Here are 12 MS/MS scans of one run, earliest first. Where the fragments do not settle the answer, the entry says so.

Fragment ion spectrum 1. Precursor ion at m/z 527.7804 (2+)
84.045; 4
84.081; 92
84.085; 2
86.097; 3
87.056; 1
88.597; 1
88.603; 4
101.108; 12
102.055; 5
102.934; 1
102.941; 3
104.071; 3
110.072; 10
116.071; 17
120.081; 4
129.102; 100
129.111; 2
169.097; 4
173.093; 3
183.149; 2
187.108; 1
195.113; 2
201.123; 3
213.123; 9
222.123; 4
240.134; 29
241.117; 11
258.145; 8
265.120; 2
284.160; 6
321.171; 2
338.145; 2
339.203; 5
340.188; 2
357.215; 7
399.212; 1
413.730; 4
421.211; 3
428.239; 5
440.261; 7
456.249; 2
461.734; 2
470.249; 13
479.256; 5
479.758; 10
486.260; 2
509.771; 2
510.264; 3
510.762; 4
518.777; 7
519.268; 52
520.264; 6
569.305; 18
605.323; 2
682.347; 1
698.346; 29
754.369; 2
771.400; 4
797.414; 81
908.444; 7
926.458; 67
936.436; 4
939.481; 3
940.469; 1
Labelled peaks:
mz,ion
116.071,y1
187.108,y2
284.160,y3
440.261,y4
569.305,y5
698.346,y6
797.414,y7
399.212,y7(2+)
926.458,y8
258.145,b2
357.215,b3
486.260,b4
771.400,b6
470.249,b8(2+)
169.097,y2-18
908.444,y8-18
240.134,b2-18
241.117,b2-17
339.203,b3-18
340.188,b3-17
754.369,b6-17
461.734,b8-17(2+)
101.108,a1
518.777,prec-18(2+)
519.268,prec-17(2+)
84.045,imm E-18
84.081,imm K-17
102.055,imm E
Assignment: KEVEERPAP
ID confidence: very high, 99%
Precursor mass error: +0.7 ppm
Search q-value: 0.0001

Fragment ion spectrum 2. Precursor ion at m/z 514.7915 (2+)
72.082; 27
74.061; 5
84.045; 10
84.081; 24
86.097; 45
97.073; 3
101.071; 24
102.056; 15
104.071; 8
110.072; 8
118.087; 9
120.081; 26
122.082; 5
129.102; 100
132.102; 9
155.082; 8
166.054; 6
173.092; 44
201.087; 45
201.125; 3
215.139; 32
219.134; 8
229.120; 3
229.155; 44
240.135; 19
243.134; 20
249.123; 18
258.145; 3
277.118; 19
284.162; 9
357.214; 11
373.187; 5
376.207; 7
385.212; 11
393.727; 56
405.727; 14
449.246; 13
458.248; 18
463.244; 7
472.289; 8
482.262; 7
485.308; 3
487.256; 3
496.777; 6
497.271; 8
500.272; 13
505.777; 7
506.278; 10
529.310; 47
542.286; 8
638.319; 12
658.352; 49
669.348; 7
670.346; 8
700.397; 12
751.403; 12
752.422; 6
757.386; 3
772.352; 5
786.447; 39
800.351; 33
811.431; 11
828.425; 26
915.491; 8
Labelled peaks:
mz,ion
132.102,y1
219.134,y2
472.289,y4
529.310,y5
658.352,y6
786.447,y7
393.727,y7(2+)
915.491,y8
458.248,y8(2+)
243.134,b2
500.272,b4
405.727,b7(2+)
449.246,b8(2+)
201.125,y2-18
385.212,y7-17(2+)
482.262,b4-18
215.139,a2
506.278,prec-17(2+)
84.045,imm E-18
84.081,imm K-17
86.097,imm L/I
102.056,imm E
Assignment: LEKEGPRSL
ID confidence: very high, 99%
Precursor mass error: +2.2 ppm
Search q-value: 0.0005
Probably mixed in: AEAERDQPL, charge 2, m/z 514.75; its peaks: b2 201.087, y2 229.155, y3 357.214, y6 757.386, b7 800.351, y7 828.425

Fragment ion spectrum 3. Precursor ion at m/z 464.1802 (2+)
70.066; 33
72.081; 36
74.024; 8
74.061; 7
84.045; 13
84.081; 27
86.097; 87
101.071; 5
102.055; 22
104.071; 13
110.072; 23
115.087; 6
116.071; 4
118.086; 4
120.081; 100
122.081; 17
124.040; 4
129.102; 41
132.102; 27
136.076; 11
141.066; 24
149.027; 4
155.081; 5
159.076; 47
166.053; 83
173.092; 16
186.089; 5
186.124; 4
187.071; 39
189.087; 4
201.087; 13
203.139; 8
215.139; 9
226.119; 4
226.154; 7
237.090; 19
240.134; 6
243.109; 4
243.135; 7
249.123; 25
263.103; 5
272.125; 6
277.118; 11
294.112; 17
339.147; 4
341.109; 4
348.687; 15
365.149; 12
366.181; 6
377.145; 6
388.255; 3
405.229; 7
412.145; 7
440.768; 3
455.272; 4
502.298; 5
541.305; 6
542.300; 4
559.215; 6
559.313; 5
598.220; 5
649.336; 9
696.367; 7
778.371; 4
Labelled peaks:
mz,ion
166.053,y1
237.090,y2
294.112,y3
365.149,y4
187.071,b2
173.092,y2-64
159.076,a2
243.109,NAG internal
377.145,FDN internal
84.045,imm E-18
102.055,imm E
120.081,imm F
Assignment: GEFDNAGAM[Oxidation]
ID confidence: very high, 99%
Precursor mass error: +2.0 ppm
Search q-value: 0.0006
Probably mixed in: FEM[Oxidation]NGKAL, charge 2, m/z 463.23; its peaks: y1 132.102, y2 203.139, b2 277.118, y4 388.255, y5 502.298, y6 649.336, y7 778.371

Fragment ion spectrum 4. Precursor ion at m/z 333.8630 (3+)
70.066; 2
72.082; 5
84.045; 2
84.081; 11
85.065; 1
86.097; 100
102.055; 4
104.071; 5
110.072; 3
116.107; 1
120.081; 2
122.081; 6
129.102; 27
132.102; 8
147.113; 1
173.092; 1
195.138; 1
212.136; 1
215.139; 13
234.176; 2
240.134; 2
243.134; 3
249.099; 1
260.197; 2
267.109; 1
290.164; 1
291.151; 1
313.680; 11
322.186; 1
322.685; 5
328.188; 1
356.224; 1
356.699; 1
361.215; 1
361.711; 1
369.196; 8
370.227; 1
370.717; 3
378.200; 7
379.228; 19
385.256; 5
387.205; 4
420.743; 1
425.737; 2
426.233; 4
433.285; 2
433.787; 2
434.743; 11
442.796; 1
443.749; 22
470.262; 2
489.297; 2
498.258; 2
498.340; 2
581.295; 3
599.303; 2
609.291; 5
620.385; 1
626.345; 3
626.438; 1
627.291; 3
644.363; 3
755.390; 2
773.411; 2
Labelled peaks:
mz,ion
132.102,y1
644.363,y5
322.685,y5(2+)
379.228,y6(2+)
443.749,y7(2+)
243.134,b2
356.224,b3
470.262,b4
599.303,b5
755.390,b6
378.200,b6(2+)
434.743,b7(2+)
626.345,y5-18
313.680,y5-18(2+)
370.227,y6-18(2+)
370.717,y6-17(2+)
581.295,b5-18
369.196,b6-18(2+)
425.737,b7-18(2+)
426.233,b7-17(2+)
215.139,a2
328.188,prec-17(3+)
84.045,imm E-18
86.097,imm L/I
102.055,imm E
Assignment: LELNERLI
ID confidence: low, 45%
Alternative assignments: LELRENLL (low, 45%)
Different peptides fit this precursor.

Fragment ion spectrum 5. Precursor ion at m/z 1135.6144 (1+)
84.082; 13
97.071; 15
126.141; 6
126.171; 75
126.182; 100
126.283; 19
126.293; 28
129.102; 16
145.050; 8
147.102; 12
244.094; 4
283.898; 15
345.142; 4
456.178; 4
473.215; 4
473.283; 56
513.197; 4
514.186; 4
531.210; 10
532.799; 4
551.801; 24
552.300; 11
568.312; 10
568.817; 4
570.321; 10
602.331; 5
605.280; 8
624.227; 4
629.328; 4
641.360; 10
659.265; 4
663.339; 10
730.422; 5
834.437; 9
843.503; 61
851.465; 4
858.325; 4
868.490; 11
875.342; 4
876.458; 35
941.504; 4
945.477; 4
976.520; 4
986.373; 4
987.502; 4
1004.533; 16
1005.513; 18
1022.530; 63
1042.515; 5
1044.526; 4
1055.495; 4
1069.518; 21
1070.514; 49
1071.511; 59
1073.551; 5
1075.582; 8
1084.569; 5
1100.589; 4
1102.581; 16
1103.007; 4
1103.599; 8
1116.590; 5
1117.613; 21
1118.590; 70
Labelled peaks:
mz,ion
473.283,y4
602.331,y5
730.422,y6
843.503,y7
663.339,b5
876.458,b7
1004.533,b8
987.502,b8-17
976.520,a8
1117.613,prec-18
1118.590,prec-17
84.082,imm K-17
Assignment: YELKEGRQI
ID confidence: very high, 99%
Precursor mass error: +3.3 ppm
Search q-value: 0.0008

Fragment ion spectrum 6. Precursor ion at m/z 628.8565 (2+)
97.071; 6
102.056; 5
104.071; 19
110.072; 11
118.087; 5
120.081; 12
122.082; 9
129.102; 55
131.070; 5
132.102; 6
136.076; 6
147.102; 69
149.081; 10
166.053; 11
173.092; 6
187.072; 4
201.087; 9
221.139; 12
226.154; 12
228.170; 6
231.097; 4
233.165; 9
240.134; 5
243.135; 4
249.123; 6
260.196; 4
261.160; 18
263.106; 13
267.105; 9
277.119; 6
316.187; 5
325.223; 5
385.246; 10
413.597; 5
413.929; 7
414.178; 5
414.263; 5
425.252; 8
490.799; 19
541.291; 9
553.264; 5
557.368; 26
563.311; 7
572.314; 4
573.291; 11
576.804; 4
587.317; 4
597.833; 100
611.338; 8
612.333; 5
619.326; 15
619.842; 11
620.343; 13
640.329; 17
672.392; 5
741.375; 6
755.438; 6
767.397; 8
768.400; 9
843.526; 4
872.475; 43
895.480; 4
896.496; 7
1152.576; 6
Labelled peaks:
mz,ion
132.102,y1
260.196,y2
843.526,y7
490.799,y8(2+)
277.119,b2
414.178,b3
563.311,b9(2+)
249.123,a2
620.343,prec-17(2+)
102.056,imm E
110.072,imm H
120.081,imm F
Assignment: FEHEVKLNKL
ID confidence: high, 90%
Precursor mass error: +4.8 ppm
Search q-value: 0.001

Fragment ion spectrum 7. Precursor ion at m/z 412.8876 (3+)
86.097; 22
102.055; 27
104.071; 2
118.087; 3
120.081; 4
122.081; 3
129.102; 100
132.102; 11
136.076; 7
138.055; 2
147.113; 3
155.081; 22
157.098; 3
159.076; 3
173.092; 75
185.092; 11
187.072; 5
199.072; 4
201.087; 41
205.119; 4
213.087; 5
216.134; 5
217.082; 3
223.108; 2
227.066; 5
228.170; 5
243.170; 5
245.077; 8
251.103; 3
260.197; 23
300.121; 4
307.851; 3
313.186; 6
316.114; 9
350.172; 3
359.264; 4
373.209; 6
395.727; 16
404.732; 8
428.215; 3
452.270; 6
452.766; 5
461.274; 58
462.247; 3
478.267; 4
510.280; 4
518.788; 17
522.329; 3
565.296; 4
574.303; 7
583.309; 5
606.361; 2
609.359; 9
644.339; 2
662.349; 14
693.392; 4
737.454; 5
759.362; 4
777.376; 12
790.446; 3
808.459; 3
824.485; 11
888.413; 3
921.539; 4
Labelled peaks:
mz,ion
132.102,y1
260.197,y2
359.264,y3
522.329,y4
609.359,y5
737.454,y6
824.485,y7
921.539,y8
461.274,y8(2+)
307.851,y8(3+)
518.788,y9(2+)
583.309,y10(2+)
201.087,b2
316.114,b3
243.170,y2-17
452.270,y8-18(2+)
574.303,y10-18(2+)
173.092,a2
157.098,PS-28 internal
185.092,PS internal
213.087,DP internal
216.134,SK internal
217.082,ED-28 internal
223.108,SY-28 internal
227.066,ED-18 internal
228.170,VK internal
245.077,ED internal
251.103,SY internal
300.121,DPS internal
313.186,PSK internal
350.172,SYV internal
428.215,DPSK internal
478.267,KSYV internal
662.349,PSKSYV internal
86.097,imm L/I
102.055,imm E
136.076,imm Y
Assignment: AEDPSKSYVKL
ID confidence: very high, 99%
Precursor mass error: +1.0 ppm
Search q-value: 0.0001

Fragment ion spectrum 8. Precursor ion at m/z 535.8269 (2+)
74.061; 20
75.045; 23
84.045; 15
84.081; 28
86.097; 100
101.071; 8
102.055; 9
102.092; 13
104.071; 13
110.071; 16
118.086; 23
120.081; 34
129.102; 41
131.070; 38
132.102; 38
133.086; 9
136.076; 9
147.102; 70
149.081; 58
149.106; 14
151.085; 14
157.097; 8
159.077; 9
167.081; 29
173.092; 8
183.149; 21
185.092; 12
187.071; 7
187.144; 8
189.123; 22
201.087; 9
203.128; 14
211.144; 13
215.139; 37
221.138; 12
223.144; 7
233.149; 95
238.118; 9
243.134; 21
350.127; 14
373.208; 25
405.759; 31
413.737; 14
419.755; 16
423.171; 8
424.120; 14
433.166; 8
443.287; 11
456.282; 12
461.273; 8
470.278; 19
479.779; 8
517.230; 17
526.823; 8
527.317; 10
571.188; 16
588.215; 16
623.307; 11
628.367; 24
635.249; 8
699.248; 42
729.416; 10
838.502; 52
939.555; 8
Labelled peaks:
mz,ion
132.102,y1
233.149,y2
443.287,y4
628.367,b5
838.502,b7
419.755,b7(2+)
939.555,b8
470.278,b8(2+)
215.139,y2-18
461.273,b8-18(2+)
526.823,prec-18(2+)
527.317,prec-17(2+)
74.061,imm T
84.045,imm E-18
84.081,imm K-17
86.097,imm L/I
102.055,imm E
Assignment: KIKEEPLTI
ID confidence: low, 40%
Alternative assignments: KEKLEPITL (very low, 20%)
Different peptides fit this precursor.

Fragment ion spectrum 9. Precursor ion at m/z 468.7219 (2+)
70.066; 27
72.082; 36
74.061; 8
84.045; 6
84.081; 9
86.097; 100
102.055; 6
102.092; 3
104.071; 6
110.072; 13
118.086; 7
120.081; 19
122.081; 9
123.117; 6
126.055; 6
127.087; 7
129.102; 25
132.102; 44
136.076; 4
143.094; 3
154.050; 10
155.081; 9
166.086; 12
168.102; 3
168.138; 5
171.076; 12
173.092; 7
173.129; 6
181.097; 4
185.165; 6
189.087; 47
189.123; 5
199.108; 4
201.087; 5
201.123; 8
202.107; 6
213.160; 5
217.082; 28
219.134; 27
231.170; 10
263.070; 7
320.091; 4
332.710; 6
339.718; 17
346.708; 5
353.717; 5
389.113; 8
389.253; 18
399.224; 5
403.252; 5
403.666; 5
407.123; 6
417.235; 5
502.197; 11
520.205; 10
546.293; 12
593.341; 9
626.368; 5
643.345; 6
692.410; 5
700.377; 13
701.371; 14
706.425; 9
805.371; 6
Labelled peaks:
mz,ion
132.102,y1
219.134,y2
417.235,y4
263.070,b2
320.091,b3
407.123,b4
520.205,b5
201.123,y2-18
399.224,y4-18
389.113,b4-18
502.197,b5-18
70.066,imm P
74.061,imm T
86.097,imm L/I
Assignment: M[Oxidation]DGSLPTSL
ID confidence: very high, 99%
Precursor mass error: +2.4 ppm
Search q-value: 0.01

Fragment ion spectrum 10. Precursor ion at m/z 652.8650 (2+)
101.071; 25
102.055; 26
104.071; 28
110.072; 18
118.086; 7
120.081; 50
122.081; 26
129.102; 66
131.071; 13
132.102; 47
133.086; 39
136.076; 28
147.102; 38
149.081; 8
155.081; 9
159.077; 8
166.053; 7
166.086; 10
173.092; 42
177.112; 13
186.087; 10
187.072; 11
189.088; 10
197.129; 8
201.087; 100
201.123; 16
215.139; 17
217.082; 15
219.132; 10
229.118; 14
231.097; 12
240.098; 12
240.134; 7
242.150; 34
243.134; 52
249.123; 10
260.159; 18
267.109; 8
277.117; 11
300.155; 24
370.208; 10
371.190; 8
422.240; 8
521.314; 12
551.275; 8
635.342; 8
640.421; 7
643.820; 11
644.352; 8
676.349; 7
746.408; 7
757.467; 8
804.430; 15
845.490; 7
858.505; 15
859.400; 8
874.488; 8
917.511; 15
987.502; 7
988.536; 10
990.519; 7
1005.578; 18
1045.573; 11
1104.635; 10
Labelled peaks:
mz,ion
132.102,y1
260.159,y2
757.467,y6
858.505,y7
1005.578,y8
1104.635,y9
201.087,b2
300.155,b3
804.430,b7
917.511,b8
1045.573,b9
242.150,y2-18
243.134,y2-17
370.208,y3-18
371.190,y3-17
988.536,y8-17
173.092,a2
644.352,prec-17(2+)
101.071,imm Q
102.055,imm E
120.081,imm F
Assignment: AEVFTKQIQQL
ID confidence: very high, 99%
Precursor mass error: +1.4 ppm
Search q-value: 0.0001

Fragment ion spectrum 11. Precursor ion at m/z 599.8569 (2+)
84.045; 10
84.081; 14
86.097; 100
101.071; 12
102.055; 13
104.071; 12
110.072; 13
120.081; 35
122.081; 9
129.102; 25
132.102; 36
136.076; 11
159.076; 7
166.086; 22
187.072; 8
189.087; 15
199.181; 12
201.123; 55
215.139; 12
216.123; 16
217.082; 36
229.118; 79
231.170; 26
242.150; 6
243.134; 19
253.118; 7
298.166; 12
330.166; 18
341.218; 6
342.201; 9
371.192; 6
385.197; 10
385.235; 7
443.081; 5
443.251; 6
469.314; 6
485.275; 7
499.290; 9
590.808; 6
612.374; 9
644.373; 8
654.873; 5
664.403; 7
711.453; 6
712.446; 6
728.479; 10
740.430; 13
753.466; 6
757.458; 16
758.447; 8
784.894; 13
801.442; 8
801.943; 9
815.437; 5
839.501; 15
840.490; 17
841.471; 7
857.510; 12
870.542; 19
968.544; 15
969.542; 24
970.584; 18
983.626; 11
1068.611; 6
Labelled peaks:
mz,ion
132.102,y1
231.170,y2
728.479,y6
857.510,y7
970.584,y8
229.118,b2
342.201,b3
840.490,b7
968.544,b8
341.218,y3-18
839.501,y7-18
201.123,a2
215.139,EL-28 internal
242.150,IQ internal
243.134,EL internal
371.192,LEQ internal
469.314,KIQV internal
499.290,LEQK internal
84.045,imm E-18
84.081,imm K-17
86.097,imm L/I
101.071,imm Q
102.055,imm E
Assignment: VELEQKIQVL
ID confidence: very high, 99%
Precursor mass error: +2.0 ppm
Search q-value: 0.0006
Probably mixed in: SEIILRQEVL, charge 2, m/z 600.36; its peaks: b2 217.082, b3 330.166, b4 443.251, y5 644.373, y6 757.458, y7 870.542, b8 969.542, y8 983.626, b9 1068.611

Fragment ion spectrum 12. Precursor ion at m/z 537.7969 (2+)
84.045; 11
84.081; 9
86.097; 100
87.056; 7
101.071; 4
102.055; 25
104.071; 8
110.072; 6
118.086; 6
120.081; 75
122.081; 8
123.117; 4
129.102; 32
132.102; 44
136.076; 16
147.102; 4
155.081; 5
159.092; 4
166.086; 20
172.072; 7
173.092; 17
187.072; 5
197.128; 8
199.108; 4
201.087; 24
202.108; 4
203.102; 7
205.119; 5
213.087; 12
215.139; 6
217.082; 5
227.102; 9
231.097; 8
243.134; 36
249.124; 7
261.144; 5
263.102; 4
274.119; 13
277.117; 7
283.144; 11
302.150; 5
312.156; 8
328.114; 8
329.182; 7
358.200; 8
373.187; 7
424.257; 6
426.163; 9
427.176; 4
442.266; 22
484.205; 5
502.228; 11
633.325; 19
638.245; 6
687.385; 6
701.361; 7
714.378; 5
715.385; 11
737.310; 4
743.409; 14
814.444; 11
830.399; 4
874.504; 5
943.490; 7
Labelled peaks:
mz,ion
132.102,y1
261.144,y2
633.325,y6
874.504,y8
201.087,b2
329.182,b3
442.266,b4
743.409,b7
814.444,b8
943.490,b9
243.134,y2-18
312.156,b3-17
424.257,b4-18
173.092,a2
155.081,PG internal
302.150,PGF internal
373.187,PGFA internal
502.228,PGFAE internal
84.045,imm E-18
84.081,imm K-17
86.097,imm L/I
102.055,imm E
120.081,imm F
Assignment: AEKIPGFAEL
ID confidence: very high, 99%
Precursor mass error: +3.3 ppm
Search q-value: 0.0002

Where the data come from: Sample species: Homo sapiens. The sample: strain: HMy2.C1R transfected with HLA-B*40:02; material: B lymphoblastoid cells; extract: HLA class I-bound peptides (W6/32 immunoaffinity, acid elution). Protease: none. Precursors were fragmented using HCD; instrument: Q Exactive.